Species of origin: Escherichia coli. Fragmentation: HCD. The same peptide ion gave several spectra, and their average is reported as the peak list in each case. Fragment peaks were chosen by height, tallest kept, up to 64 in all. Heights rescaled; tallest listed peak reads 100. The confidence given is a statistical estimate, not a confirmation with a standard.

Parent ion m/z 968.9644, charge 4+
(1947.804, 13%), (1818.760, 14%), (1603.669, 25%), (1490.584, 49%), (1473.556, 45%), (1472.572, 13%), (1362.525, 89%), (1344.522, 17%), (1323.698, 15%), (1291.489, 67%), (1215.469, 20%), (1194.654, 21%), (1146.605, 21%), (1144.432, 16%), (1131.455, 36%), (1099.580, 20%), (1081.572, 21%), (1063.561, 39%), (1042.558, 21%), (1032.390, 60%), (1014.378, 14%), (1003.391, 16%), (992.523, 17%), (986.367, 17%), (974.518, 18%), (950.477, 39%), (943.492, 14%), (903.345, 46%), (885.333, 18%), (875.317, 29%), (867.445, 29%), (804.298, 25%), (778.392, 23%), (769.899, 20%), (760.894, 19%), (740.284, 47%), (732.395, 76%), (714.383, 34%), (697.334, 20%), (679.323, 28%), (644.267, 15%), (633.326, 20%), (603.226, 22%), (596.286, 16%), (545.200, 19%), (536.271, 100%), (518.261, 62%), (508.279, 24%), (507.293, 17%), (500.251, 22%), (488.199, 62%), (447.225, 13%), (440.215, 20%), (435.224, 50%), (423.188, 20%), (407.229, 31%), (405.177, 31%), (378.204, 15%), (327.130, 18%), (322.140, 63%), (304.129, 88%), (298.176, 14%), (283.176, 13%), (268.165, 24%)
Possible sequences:
- ASYITPVPGGVGPMTVATLIENTLQAC[+57.0215]VEYHDPQDE	almost certain, 99%
Modifications: carbamidomethylation on C27 | Formula: C169H262N42O58S2 | Monoisotopic mass: 3871.8285 Da | Share of listed intensity explained: 69% | Cleavages seen: 20 of 35 | Species: Escherichia coli | Order taken from the database: A1-Y3, P8-G10, P13-I20, N22-T23, P33-E36
Labelled peaks: int. TPV = 298.176; b(3)-H2O = 304.129; b(3) = 322.140; int. YIT = 378.204; a(4) = 407.229; b(4) = 435.224; y(4) = 488.199; int. PMTVA = 500.251; int. PVPGGV = 507.293; a(5) = 508.279; b(5)-H2O = 518.261; b(5) = 536.271; int. EYHD = 545.200; y(5) = 603.226; b(6) = 633.326; b(7)-H2O = 714.383; b(7) = 732.395; y(6) = 740.284; y(7)-H2O = 885.333; y(7) = 903.345; b(10) = 943.492; y(8)-H2O = 1014.378; y(8) = 1032.390; b(11) = 1042.558; b(12)-H2O = 1081.572; b(12) = 1099.580; y(9) = 1131.455; y(10) = 1291.489; y(11)-H2O = 1344.522; y(11) = 1362.525; y(12)-H2O = 1472.572; y(12)-NH3 = 1473.556; y(12) = 1490.584; y(13) = 1603.669; y(15) = 1818.760; y(16) = 1947.804